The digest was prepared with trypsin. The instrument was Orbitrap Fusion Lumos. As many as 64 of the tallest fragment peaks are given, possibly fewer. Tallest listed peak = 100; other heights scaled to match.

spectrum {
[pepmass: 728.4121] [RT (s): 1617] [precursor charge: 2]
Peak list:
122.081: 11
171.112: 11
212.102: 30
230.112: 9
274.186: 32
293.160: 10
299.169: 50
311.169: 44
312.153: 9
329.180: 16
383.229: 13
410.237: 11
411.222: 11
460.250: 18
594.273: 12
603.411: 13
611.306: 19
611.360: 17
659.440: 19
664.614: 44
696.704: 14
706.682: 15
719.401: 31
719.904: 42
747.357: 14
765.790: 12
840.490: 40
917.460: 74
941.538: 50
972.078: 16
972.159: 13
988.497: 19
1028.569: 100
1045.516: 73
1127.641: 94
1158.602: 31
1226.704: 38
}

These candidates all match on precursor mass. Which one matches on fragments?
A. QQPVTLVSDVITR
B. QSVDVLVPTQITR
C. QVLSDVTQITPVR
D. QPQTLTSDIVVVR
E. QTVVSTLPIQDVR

Candidate E. Count of matched b and y ions: 0 for A, 0 for B, 2 for C, 1 for D and 8 for E.

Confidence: 0.99
Explained peaks: 1028.569 is y9 | 1127.641 is y10 | 941.538 is y8 | 311.169 is b3-18 | 719.904 is p-18(2+) 13C | 840.490 is y7 | 1226.704 is y11 | 274.186 is y2 | 719.401 is p-18(2+) | 212.102 is b2-18 | 329.180 is b3 | 411.222 is b4-17 | 410.237 is b4-18 | 312.153 is b3-17 | 230.112 is b2
Probable second peptide in the scan: GLQLGAGLTADGVER (2+, m/z 728.89): 171.112 is b2 | 299.169 is b3 | 460.250 is y4 | 747.357 is y7 | 917.460 is y9 | 988.497 is y10 | 1045.516 is y11 | 1158.602 is y12